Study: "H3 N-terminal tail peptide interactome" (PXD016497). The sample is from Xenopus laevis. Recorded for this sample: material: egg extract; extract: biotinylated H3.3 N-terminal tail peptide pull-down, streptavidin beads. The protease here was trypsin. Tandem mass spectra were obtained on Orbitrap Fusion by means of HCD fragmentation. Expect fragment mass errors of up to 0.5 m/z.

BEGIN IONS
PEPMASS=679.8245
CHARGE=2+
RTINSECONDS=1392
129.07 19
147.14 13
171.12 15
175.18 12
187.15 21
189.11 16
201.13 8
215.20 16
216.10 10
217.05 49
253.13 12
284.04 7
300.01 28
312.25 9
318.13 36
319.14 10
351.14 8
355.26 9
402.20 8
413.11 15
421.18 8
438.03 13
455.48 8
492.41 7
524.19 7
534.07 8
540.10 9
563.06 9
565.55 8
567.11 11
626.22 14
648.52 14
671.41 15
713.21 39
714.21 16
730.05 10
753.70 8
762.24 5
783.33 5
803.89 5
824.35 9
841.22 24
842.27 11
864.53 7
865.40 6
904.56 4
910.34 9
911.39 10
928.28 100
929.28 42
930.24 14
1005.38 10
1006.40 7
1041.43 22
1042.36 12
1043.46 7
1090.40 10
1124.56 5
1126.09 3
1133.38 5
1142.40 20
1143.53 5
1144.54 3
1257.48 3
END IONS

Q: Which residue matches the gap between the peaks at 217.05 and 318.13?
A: The difference is 101.08, which corresponds to threonine (T), residue mass 101.05.

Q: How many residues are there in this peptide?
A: 13 residues long.

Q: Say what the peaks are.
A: y1-H2O at 129.07; y1 at 147.14; a2 at 189.11; b2 at 217.05; b3-H2O at 300.01; b3 at 318.13; y3 at 351.14; b4-H2O at 413.11; y4 at 438.03; y6 at 626.22; y7 at 713.21; y7 isotope at 714.21; y8-NH3 at 824.35; y8 at 841.22; y8 isotope at 842.27; y9-H2O at 910.34; y9-NH3 at 911.39; y9 at 928.28; y9 isotope at 929.28; y10 at 1041.43; y10 isotope at 1042.36; y11-H2O at 1124.56; y11 at 1142.40; y11 isotope at 1143.53; y12 at 1257.48

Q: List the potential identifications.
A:
1. TDTLSQSSTSGFK: confident